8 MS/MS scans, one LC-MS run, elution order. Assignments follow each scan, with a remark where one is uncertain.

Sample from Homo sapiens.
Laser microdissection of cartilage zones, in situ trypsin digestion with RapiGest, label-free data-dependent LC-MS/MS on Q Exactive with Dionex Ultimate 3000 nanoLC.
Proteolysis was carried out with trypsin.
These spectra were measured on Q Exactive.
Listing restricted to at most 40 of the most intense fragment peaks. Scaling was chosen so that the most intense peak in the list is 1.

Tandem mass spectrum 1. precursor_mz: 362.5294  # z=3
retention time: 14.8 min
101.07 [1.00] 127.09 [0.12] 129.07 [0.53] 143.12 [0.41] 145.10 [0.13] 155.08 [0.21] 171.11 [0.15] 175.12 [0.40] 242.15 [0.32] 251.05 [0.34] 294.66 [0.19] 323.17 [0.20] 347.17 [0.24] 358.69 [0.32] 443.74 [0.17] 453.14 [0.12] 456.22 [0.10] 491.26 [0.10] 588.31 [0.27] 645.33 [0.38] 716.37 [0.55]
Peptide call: GAAGIAGP(+15.99)KGDR
Match confidence: favoured, 70%
Peak identities:
101.07,a2
716.37,y7
129.07,b2
143.12,int(GI-CO)
175.12,y1
645.33,y6
242.15,int(P(+15.99)K)
358.69,y7^2
588.31,y5
347.17,y3
323.17,y6^2
294.66,y5^2
443.74,y9^2
171.11,int(GI)

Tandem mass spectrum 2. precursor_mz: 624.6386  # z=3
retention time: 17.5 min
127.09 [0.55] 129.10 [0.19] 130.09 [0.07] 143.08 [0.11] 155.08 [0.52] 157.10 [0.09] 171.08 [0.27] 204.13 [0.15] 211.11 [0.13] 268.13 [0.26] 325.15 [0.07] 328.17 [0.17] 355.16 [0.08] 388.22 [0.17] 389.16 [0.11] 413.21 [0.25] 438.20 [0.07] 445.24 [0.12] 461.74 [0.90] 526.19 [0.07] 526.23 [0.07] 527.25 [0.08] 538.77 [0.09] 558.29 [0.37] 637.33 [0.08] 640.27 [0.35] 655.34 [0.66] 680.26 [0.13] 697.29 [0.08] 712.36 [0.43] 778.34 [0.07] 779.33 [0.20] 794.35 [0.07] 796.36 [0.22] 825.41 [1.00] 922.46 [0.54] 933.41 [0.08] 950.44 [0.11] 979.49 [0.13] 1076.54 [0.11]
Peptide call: VGPP(+15.99)GSNGNPGPP(+15.99)GPP(+15.99)GPSGK
Match confidence: favoured, 70%
Peak identities:
825.41,y9
461.74,y10^2
655.34,y7
127.09,int(GP-CO)
922.46,y10
155.08,int(GP)
712.36,y8
558.29,y6
171.08,int(P(+15.99)G)
268.13,int(GPP(+15.99))
413.21,y9^2
796.36,b9
779.33,b9-NH3
129.10,a2
388.22,y4
328.17,y7^2
204.13,y2
979.49,y11
211.11,int(PP(+15.99))
445.24,y5
143.08,int(P(+15.99)G-CO)
1076.54,y12
950.44,b11
157.10,b2
538.77,y12^2
637.33,y7-H2O
933.41,b11-NH3
355.16,int(PP(+15.99)GS)
778.34,b9-H2O
526.23,int(PP(+15.99)GSNG)
438.20,int(P(+15.99)GPP(+15.99)G)
325.15,int(GPP(+15.99)G)
130.09,y1-NH3

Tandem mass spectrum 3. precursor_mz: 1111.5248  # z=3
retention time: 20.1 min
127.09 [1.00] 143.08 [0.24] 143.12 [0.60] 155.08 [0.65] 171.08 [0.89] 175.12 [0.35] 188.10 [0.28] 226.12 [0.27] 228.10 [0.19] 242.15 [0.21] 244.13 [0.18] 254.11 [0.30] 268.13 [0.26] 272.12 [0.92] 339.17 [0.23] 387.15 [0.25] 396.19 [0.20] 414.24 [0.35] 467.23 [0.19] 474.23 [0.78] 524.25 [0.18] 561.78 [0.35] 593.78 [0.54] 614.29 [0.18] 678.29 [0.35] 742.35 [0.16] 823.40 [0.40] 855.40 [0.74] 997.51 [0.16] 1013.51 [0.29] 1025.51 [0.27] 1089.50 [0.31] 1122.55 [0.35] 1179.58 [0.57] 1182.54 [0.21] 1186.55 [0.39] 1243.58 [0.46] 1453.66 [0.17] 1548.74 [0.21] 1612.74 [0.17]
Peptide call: GLP(+15.99)GTP(+15.99)GTDGP(+15.99)KGASGPAGPP(+15.99)GAQGPP(+15.99)GLQGM(+15.99)P(+15.99)GER
Match confidence: outside chance, 15%
Competing matches: GLP(+15.99)GTP(+15.99)GTDGPKGASGP(+15.99)AGPP(+15.99)GAQGPP(+15.99)GLQGM(+15.99)P(+15.99)GER (outside chance, 15%)
The fragments leave the site open.
Peak identities (best match):
272.12,int(P(+15.99)GT)
474.23,y4
855.40,y17^2
143.12,a2
1179.58,y12-CH4SO
593.78,y11^2
1243.58,y12
823.40,y17-CH4SO^2
1186.55,y11
561.78,y11-CH4SO^2
678.29,y6
1122.55,y11-CH4SO
175.12,y1
1089.50,y10
254.11,int(P(+15.99)GT-H2O)
226.12,int(GPA)
1025.51,y10-CH4SO
268.13,int(GPP(+15.99))
387.15,int(P(+15.99)GTD)
339.17,int(AGPP(+15.99))
1548.74,b18-H2O
396.19,int(QGPP(+15.99))
467.23,int(PP(+15.99)GAQ)
524.25,int(PP(+15.99)GAQG)
614.29,y6-CH4SO
1612.74,y16
742.35,y7-CH4SO

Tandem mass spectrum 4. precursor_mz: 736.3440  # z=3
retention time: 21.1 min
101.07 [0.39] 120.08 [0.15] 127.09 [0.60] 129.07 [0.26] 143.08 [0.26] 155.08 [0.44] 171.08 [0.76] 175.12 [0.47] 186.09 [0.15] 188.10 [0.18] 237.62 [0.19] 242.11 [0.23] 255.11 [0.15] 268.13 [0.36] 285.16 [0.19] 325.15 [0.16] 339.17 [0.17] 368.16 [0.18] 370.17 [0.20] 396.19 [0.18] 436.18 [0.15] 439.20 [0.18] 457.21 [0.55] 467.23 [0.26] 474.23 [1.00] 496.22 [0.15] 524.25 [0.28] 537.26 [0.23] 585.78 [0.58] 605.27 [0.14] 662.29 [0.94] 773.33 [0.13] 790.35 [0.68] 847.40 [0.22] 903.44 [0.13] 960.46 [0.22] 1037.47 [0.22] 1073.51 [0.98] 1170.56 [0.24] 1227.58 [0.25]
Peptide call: GASGP(+15.99)AGPP(+15.99)GAQGPP(+15.99)GLQGMP(+15.99)GER
Match confidence: favoured, 65%
Peak identities:
474.23,y4
1073.51,y10
662.29,y6
171.08,int(GP(+15.99))
790.35,y7
127.09,int(GP-CO)
585.78,y11^2
457.21,b6
175.12,y1
155.08,int(GP)
101.07,a2
268.13,int(GPP(+15.99))
524.25,int(PP(+15.99)GAQG)
143.08,int(GP(+15.99)-CO)
129.07,b2
467.23,int(PP(+15.99)GAQ)
1227.58,y12
1170.56,y11
537.26,y10^2
242.11,int(GP(+15.99)A)
1037.47,b13
960.46,y9
847.40,y17^2
370.17,int(P(+15.99)GAQ)
237.62,y4^2
368.16,b5-H2O
396.19,int(QGPP(+15.99))
188.10,a3
439.20,b6-H2O
339.17,int(P(+15.99)AGP)
325.15,int(GPP(+15.99)G)
496.22,b7-H2O
255.11,b4-H2O
186.09,int(QG)
605.27,y5
903.44,y8
773.33,y7-NH3

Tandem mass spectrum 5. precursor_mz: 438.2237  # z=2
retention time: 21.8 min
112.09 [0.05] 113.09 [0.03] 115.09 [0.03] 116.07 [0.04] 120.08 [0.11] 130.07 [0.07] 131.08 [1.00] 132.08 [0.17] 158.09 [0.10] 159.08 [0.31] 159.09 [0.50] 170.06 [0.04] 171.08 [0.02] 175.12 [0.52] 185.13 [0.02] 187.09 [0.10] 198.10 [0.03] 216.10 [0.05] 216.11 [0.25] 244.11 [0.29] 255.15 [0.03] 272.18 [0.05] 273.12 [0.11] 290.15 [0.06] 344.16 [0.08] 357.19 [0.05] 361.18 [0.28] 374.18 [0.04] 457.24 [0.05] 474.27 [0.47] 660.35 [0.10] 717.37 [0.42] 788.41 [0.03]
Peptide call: SAGWLADR
Match confidence: secure, 99%
PTMs: none | Theoretical neutral mass: 874.4297 Da | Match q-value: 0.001 | Species: Homo sapiens | Order taken from the database: none
Peak identities:
131.08,a2
175.12,y1
159.09,imm(W)
474.27,y4
717.37,y6
159.08,b2
244.11,int(GW)
361.18,y3
216.11,int(GW-CO)
273.12,y2-NH3
158.09,y1-NH3
660.35,y5
344.16,y3-NH3
290.15,y2
357.19,int(GWL)
457.24,y4-NH3
112.09,imm(R-NH3)
216.10,b3
788.41,y7
185.13,int(LA)

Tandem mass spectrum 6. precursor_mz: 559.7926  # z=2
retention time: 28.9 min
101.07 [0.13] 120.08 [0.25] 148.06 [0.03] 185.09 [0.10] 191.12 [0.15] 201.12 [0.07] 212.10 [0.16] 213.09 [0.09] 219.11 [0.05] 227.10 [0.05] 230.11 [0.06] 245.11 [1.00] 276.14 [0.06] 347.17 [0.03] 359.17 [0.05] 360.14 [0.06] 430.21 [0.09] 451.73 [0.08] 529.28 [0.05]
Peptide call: AFQTVVLDPE
Match confidence: secure, 99%
PTMs: none | Theoretical neutral mass: 1117.5655 Da | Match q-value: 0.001 | Species: Homo sapiens | Order taken from the database: A1-F2, T4-L7
Peak identities:
245.11,y2
120.08,imm(F)
212.10,int(QT-H2O)
191.12,a2
101.07,imm(Q)
185.09,int(DP-CO)
430.21,b4-H2O
213.09,int(DP)
201.12,int(TV)
360.14,y3
276.14,int(FQ)
230.11,int(QT)
219.11,b2
227.10,y2-H2O
529.28,b5-H2O
347.17,b3
148.06,y1

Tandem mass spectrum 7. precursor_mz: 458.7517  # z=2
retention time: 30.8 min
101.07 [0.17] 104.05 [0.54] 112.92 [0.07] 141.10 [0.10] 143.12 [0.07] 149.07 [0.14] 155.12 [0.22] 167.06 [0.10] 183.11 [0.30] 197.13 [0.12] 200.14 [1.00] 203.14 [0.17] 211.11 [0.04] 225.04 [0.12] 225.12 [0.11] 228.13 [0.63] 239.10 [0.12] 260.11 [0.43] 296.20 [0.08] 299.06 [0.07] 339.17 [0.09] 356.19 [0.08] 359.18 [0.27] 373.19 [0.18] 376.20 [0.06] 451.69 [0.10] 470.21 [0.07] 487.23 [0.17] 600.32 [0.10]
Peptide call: NLMQLNLA
Match confidence: secure, 99%
PTMs: none | Theoretical neutral mass: 915.4848 Da | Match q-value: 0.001 | Species: Homo sapiens | Order taken from the database: N1-L2, L7-A8
Peak identities:
200.14,a2
228.13,b2
104.05,imm(M)
260.11,int(MQ)
359.18,b3
373.19,int(LMQ)
487.23,b4
203.14,y2
101.07,imm(Q)
600.32,b5
356.19,int(QLN)
470.21,b4-NH3
211.11,b2-NH3

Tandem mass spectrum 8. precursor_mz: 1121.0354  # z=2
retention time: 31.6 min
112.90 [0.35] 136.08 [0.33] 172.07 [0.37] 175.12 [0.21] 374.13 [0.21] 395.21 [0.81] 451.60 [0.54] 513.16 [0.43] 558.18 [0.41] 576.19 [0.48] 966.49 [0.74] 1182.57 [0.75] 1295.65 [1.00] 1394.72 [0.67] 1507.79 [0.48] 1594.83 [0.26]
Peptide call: (+57.02)-GGSDSDASLVITDLTLEDYGR
Match confidence: favoured, 70%
Peak identities:
1295.65,y11
395.21,y3
1182.57,y10
966.49,y8
1394.72,y12
576.19,b6
558.18,b6-H2O
172.07,b2
136.08,imm(Y)
1594.83,y14
175.12,y1
374.13,b4